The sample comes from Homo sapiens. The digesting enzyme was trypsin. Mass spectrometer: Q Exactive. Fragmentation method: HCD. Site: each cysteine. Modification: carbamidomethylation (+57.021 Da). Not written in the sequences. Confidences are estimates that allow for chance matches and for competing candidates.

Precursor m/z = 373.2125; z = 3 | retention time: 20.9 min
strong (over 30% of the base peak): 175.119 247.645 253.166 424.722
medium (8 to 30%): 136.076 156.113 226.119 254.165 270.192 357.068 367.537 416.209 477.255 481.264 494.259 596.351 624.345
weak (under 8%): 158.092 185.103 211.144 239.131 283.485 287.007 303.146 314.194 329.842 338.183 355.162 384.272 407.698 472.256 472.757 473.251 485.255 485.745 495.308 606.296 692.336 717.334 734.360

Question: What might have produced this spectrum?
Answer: LRPQEYRR
Estimated confidence: fairly high
Lower-ranked matches: n/a

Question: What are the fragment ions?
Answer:
175.119  y1 +R
247.645  y3²⁺ +YR
424.722  y6²⁺ +PQE
283.485  y6³⁺
270.192  b2 +LR
495.308  b4 +PQ
624.345  b5 +E
472.256  b7²⁺ +YR
158.092  y1-NH3
314.194  y2-NH3
477.255  y3-NH3
239.131  y3-NH3²⁺
606.296  y4-NH3
734.360  y5-NH3
416.209  y6-NH3²⁺
494.259  y7-NH3²⁺
253.166  b2-NH3
596.351  a5
367.537  parent-NH3³⁺
226.119  internal-PQ
355.162  internal-PQE
136.076  immonium Y
472.757  b7²⁺ M+1